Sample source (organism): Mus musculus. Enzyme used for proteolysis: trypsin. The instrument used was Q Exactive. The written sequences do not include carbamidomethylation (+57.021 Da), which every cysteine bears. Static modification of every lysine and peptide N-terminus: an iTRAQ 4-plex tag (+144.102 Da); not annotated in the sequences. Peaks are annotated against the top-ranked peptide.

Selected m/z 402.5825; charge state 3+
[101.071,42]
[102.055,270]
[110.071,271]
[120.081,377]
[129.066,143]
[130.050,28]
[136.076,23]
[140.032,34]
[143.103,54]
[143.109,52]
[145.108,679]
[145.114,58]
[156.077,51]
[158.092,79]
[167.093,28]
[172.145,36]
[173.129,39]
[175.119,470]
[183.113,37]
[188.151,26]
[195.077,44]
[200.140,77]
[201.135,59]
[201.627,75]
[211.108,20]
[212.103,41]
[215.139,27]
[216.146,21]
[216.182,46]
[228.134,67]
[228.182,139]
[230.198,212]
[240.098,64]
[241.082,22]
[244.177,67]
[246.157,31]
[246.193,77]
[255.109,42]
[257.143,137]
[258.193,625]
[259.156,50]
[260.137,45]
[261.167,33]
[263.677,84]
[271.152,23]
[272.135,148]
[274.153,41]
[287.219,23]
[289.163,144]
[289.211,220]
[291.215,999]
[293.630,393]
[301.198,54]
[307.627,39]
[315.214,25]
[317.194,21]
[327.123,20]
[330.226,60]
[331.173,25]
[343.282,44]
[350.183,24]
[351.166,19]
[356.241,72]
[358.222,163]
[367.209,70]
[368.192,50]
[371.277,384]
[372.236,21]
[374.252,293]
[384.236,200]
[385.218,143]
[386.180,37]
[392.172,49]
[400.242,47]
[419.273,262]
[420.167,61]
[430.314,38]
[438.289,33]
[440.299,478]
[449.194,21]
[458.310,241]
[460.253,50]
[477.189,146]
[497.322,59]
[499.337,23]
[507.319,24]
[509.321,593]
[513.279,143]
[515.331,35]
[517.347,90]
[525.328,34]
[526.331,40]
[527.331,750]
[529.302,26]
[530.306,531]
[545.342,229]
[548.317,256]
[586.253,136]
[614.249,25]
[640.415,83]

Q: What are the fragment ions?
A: 101.071: imm. Q | 102.055: imm. E | 145.108: cleaved tag | 201.627: y2-NH3++ | 230.198: a1+ | 258.193: b1+ | 291.215: y1+ | 343.282: a2+ | 371.277: b2+ | 419.273: y2+ | 430.314: a3+ | 440.299: b3-H2O+ | 458.310: b3+ | 517.347: a4+ | 527.331: b4-H2O+ | 530.306: y3-H2O+ | 545.342: b4+ | 548.317: y3+ | 640.415: b5-H2O+

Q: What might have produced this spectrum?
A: IISSIEQK (0.99)

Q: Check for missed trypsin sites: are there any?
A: None were missed.

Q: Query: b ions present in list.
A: b1, b2, b3 and b4.

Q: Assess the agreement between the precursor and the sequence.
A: The calculated value is m/z 402.5830, and the resulting error is -1.2 ppm.